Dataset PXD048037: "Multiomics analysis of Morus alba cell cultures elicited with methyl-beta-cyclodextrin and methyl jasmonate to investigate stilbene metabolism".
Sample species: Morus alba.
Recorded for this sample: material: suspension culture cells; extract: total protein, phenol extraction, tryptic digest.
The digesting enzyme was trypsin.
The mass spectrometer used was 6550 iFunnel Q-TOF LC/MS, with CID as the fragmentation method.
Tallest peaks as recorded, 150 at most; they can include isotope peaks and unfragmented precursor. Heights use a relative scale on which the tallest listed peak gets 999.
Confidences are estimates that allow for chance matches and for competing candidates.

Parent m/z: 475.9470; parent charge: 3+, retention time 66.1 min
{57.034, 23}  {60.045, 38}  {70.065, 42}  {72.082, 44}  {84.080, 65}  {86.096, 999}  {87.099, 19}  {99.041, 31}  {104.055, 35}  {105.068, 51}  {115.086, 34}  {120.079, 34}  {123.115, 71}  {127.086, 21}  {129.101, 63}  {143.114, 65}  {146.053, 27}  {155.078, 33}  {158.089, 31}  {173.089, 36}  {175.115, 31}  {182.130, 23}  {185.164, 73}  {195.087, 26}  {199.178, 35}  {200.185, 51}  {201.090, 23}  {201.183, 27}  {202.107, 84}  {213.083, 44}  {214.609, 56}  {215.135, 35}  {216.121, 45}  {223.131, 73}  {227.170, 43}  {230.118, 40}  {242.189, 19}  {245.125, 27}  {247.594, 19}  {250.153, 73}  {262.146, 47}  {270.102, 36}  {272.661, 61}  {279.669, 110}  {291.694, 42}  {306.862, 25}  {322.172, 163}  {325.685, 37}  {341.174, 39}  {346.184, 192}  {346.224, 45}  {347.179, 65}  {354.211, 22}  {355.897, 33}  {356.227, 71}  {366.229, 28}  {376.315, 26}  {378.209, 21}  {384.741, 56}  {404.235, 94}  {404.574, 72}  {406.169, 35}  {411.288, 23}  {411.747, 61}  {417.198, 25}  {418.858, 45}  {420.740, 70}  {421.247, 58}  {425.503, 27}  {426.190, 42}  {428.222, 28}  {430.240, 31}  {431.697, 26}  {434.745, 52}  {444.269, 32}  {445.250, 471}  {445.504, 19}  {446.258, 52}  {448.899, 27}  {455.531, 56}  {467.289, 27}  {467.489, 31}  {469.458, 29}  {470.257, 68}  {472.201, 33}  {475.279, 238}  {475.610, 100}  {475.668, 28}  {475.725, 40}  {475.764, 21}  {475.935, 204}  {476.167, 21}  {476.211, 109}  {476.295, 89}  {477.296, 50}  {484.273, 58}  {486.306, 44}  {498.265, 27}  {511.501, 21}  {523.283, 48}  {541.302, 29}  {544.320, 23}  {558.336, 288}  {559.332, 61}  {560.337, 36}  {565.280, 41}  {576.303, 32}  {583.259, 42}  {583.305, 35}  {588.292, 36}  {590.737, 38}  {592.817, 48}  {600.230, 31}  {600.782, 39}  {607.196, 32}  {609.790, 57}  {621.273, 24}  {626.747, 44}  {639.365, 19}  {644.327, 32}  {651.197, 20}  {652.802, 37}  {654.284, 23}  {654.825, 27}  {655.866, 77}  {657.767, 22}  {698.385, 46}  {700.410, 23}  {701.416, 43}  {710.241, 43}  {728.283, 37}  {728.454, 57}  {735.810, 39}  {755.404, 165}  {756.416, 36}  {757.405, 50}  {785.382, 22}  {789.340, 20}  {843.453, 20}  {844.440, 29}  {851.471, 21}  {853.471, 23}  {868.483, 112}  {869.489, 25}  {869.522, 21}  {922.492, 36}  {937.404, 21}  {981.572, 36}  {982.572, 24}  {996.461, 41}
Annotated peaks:
70.065	immonium P
72.082	immonium V
84.080	immonium K-NH3
86.096	immonium L/I
87.099	immonium L/I isotope
120.079	immonium F
158.089	y1-NH3
175.115	y1
223.131	y4++
242.189	b2
279.669	y5++
346.184	y3
378.209	b7++
428.222	y4-NH3
434.745	b8++
445.250	y4
486.306	b4
541.302	y5-NH3
558.336	y5
592.817	y11++
698.385	b6
728.454	y7
755.404	b7
843.453	y8
851.471	b8-NH3
868.483	b8
869.489	b8 isotope
922.492	y9-H2O
981.572	b9
982.572	b9 isotope
Putative peptide: KLPFPDGILVNGR
Assignment confidence: 0.99
Modifications: none | Elemental formula: C66H108N18O17 | Precursor error: +3.6 ppm | Bonds covered: 9 of 12 | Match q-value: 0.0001 | Measured neutral mass: 1424.819 Da